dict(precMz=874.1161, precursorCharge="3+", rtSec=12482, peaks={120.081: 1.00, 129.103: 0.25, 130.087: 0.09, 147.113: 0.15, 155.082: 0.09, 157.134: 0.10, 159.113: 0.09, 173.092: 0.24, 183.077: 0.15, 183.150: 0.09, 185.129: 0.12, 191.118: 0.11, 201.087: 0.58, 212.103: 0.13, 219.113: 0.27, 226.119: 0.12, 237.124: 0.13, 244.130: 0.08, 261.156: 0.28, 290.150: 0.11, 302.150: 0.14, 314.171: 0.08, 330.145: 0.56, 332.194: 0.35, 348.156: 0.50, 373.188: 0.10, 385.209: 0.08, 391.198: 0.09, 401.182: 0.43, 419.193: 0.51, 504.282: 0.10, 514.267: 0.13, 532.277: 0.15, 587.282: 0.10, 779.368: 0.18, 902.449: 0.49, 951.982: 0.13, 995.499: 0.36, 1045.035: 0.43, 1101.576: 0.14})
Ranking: {"EAFAIVSVPLSEVRDLDFANDANK": 0.90}
Modifications: none
Calculated monoisotopic mass: 2619.3180 Da
Intensity explained: 87%
Protein match: Inositol 1,4,5-trisphosphate-gated calcium channel ITPR2 (ITPR2, Q14571)
Residues: 427-450
Taxon: Homo sapiens
Order taken from the database: E1-A2, P9-D17, F18-D21
What each peak is: 120.081 immonium F, 129.103 y1-H2O, 130.087 y1-NH3, 147.113 y1, 157.134 int AI-CO, 173.092 a2, 183.077 b2-H2O, 185.129 int AI, 191.118 int AF-CO, 201.087 b2, 219.113 int AF, 244.130 y2-NH3, 261.156 y2, 290.150 int AFA, 330.145 b3-H2O, 332.194 y3, 348.156 b3, 391.198 a4, 401.182 b4-H2O, 419.193 b4, 504.282 a5, 514.267 b5-H2O, 532.277 b5, 779.368 y7, 902.449 y16^2, 951.982 y17^2, 995.499 y18^2, 1045.035 y19^2, 1101.576 y20^2

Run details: Taxon: Homo sapiens. Sample conditions: method: Q Exactive, LC-MS/MS. For digestion, trypsin was used. Method used for fragmentation: HCD.